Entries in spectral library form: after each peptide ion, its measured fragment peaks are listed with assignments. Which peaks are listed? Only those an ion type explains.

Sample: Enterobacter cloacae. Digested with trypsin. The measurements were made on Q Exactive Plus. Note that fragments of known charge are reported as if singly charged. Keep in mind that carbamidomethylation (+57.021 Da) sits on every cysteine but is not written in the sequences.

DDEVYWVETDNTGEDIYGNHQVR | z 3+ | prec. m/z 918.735
(203.066 0.09) = a2
(229.119 0.09) = int(EV)
(231.062 0.38) = b2
(245.077 0.05) = int(DE)
(258.160 0.09) = int(WV-CO)
(274.188 0.06) = y2
(286.156 0.04) = int(WV)
(322.157 0.08) = int(YW-CO)
(331.123 0.03) = int(TDN)
(332.110 0.06) = a3
(342.094 0.06) = b3-H2O
(344.148 0.06) = int(DEV)
(350.151 0.23) = int(YW)
(360.105 1.00) = b3
(402.247 0.13) = y3
(431.177 0.06) = a4
(441.162 0.04) = b4-H2O
(449.218 0.07) = int(VYW)
(459.174 0.46) = b4
(539.309 0.12) = y4
(622.236 0.13) = b5
(653.352 0.04) = y5
(710.371 0.46) = y6
(743.347 0.04) = y13-NH3^2
(808.318 0.05) = b6
(809.363 0.05) = y14^2
(873.436 0.50) = y7
(986.519 0.29) = y8
(1101.543 0.27) = y9
(1230.588 0.09) = y10
(1287.610 0.43) = y11
(1388.668 0.16) = y12
(1502.705 0.30) = y13
(1617.728 0.09) = y14
(1718.785 0.35) = y15
(1829.805 0.37) = y16-H2O
(1847.813 0.75) = y16
(1928.872 0.21) = y17-H2O
(1946.890 0.69) = y17
(2115.953 0.19) = y18-NH3
(2132.970 0.51) = y18
(2278.020 0.15) = y19-H2O
(2296.026 0.38) = y19
Estimated confidence: secure, 99%